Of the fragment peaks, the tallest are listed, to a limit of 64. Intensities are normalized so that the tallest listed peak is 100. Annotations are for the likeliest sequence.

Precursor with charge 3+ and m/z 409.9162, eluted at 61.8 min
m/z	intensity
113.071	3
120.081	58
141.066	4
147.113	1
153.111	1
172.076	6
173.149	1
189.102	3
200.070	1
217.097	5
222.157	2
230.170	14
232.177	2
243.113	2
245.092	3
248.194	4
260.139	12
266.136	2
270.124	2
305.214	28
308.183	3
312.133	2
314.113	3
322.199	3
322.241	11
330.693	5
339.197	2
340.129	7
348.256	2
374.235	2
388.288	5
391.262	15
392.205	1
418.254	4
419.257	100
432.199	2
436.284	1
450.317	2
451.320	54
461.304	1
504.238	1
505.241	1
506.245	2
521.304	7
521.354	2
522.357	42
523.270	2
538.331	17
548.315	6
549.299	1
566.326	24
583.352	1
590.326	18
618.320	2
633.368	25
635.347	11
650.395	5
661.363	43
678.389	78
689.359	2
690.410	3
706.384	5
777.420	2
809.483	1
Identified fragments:
| m/z | ion |
|---|---|
| 451.320 | y1 +K(+304.21) |
| 809.483 | y5 |
| 419.257 | b2 +(+304.21)-GG |
| 566.326 | b3 +F |
| 777.420 | b6 +GPG |
| 548.315 | b3-H2O |
| 391.262 | a2 |
| 538.331 | a3 |
| 120.081 | imm F |
| 305.214 | intact tag |
Likeliest peptide: (+304.21)-GGFGPGK(+304.21) (prob. 70%) or none of these (prob. 30%)
Observed mass: 1226.727 Da

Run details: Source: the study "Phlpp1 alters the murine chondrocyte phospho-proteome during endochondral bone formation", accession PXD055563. Origin (species): Mus musculus. The enzyme used for digestion was trypsin. The peptides were measured on Orbitrap Fusion Lumos.